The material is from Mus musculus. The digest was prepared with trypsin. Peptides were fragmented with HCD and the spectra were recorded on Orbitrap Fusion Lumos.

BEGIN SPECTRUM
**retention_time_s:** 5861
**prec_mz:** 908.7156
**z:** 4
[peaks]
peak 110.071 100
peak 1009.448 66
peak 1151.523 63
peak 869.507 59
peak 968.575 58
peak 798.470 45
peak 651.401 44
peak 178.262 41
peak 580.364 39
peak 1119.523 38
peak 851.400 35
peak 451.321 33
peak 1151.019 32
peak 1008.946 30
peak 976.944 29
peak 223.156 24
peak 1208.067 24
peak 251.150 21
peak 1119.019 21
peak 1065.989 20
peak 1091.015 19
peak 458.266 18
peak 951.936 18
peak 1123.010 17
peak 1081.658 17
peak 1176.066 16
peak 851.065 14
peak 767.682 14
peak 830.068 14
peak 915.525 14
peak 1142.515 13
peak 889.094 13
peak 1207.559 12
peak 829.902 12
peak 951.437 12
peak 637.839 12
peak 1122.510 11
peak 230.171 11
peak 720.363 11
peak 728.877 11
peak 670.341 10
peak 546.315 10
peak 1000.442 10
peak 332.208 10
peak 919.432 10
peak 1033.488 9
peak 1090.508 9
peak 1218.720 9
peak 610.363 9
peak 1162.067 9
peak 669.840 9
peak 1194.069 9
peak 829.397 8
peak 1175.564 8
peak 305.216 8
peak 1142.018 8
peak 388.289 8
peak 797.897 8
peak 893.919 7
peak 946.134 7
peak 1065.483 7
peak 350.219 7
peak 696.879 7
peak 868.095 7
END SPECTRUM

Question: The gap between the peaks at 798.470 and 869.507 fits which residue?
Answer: Observed 71.037, residue mass 71.037, matched to alanine (A).

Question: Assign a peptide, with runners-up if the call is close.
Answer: {"(+304.21)-LRPEDM(+15.99)FETW(+31.99)EDDLNGIHIVAFAEK(+304.21)": "90%"}

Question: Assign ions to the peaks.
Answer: {"y1 +K(+304.21)": 451.321, "y2 +E": 580.364, "y3 +A": 651.401, "y4 +F": 798.470, "y5 +A": 869.507, "y6 +V": 968.575, "y7 +I": 1081.658, "y8 +H": 1218.720, "b5": 915.525, "b5^2": 458.266, "b8^2 +M(+15.99)FE": 669.840, "b9^2 +T": 720.363, "b10^2 +W(+31.99)": 829.397, "b11^2 +E": 893.919, "b12^2 +D": 951.437, "b13^2 +D": 1008.946, "b14^2 +L": 1065.483, "b15^2 +N": 1122.510, "b16^2 +G": 1151.019, "b17^2 +I": 1207.559, "b18^3 +H": 851.065, "b13-NH3^2": 1000.442, "b16-H2O^2": 1142.018, "b16-NH3^2": 1142.515, "int IH-CO": 223.156, "int IH": 251.150, "int HIV": 350.219, "imm(H)": 110.071, "cleaved tag": 305.216, "b8^2 isotope": 670.341, "b10^2 isotope": 829.902, "b18^3 isotope": 851.400, "b12^2 isotope": 951.936, "b13^2 isotope": 1009.448, "b15^2 isotope": 1123.010, "b16^2 isotope": 1151.523, "b17^2 isotope": 1208.067}

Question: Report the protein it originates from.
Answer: Calsequestrin-2 (Casq2, O09161), residues 252 to 276.

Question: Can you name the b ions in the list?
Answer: b5, b8, b9, b10, b11, b12, b13, b14, b15, b16, b17 and b18.

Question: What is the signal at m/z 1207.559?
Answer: It is b17^2 at m/z 1207.559: the first 17 residues (LRPEDMFETWEDDLNGI), charge 2+.